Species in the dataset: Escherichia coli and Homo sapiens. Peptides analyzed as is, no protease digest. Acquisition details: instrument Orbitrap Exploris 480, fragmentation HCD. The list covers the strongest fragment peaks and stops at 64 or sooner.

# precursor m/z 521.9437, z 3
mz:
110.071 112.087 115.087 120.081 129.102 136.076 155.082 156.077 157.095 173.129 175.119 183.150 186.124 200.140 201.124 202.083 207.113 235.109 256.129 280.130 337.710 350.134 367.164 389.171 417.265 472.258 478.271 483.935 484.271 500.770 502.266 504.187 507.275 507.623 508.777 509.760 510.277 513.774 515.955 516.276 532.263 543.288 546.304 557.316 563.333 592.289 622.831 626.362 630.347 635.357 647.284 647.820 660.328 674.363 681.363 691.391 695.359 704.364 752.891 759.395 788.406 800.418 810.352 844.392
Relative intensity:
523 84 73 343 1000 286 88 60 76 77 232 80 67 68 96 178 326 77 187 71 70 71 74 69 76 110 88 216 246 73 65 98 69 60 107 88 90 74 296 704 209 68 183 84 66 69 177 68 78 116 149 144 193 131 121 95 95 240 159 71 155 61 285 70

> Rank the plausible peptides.
RLFEQNVQRSMR - confident, 99%

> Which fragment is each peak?
120.081 F immonium, 704.364 y(11)++, 175.119 y(1), 532.263 y(4)-NH3, 660.328 y(5)-NH3, 546.304 b(4), 788.406 b(6), 647.820 y(10)++, 674.363 b(5), 695.359 b(11)++, 509.760 y(8)++, 112.087 R-NH3 immonium, 417.265 b(3), 759.395 y(6)-NH3